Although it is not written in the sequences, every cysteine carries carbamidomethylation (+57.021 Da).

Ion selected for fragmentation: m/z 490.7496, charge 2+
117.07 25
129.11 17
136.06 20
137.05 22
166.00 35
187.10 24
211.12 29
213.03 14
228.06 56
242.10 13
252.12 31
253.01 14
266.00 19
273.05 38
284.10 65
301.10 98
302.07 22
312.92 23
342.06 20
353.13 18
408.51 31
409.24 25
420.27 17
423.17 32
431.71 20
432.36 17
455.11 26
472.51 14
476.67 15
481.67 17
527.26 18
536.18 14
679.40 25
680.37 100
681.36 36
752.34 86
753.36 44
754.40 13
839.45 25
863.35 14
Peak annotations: none
Suggested sequence: unidentified

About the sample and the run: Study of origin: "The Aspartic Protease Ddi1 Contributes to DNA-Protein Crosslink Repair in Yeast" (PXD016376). The sample was prepared from Saccharomyces cerevisiae. Sample conditions: material: chromatin fraction. The sample was digested using trypsin. For these measurements the instrument was Orbitrap Fusion and fragmentation was done by HCD. Low-resolution MS/MS; allow 0.5 m/z on fragment masses.